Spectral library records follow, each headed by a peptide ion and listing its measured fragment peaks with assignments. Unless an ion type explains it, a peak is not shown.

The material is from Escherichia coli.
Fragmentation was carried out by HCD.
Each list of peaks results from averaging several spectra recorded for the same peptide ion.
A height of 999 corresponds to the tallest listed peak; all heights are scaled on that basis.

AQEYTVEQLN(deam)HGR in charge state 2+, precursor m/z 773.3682
110.071 95 H immonium
136.076 220 Y immonium
158.092 62 y1-NH3
175.119 303 y1
183.076 205 b2-NH3
195.088 36 internal HG
200.103 372 b2
201.123 41 internal TV
232.140 121 y2
237.122 44 internal YT-CO
247.108 78 internal YT-H2O
265.118 74 internal YT
312.119 54 b3-NH3
329.146 172 b3
352.172 73 y3-NH3
369.199 999 y3
484.224 110 y4
597.309 58 y5
725.365 58 y6
854.404 134 y7
953.474 81 y8
1054.513 80 y9
1217.589 54 y10
1346.621 39 y11
Reliability: 99%

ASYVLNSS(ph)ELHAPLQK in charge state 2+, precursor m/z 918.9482
235.144 86 internal YV-CO
257.161 66 y2-H2O
258.145 97 y2-NH3
263.138 64 internal YV
275.172 142 y2
304.129 583 b3-H2O
322.140 445 b3
339.202 86 internal PLQ
393.212 226 a4
421.208 445 b4
485.308 999 y4
506.297 75 a5
534.292 138 b5
556.345 395 y5
603.316 71 y11-H3PO4²⁺
659.860 69 y12-H3PO4²⁺
693.405 261 y6
708.848 133 y12²⁺
758.384 74 y13²⁺
806.496 89 y7
869.960 177 parent-H3PO4²⁺
870.461 239 parent-H3PO4²⁺ 13C
910.431 93 parent-NH3²⁺
935.528 90 y8
1004.554 74 y9-H3PO4
1091.585 246 y10-H3PO4
1102.537 69 y9
1189.576 109 y10
1205.629 221 y11-H3PO4
1254.610 129 b12-H3PO4
1281.547 104 b11
1303.603 158 y11
1318.701 184 y12-H3PO4
1352.594 166 b12
1416.690 175 y12
Reliability: 95%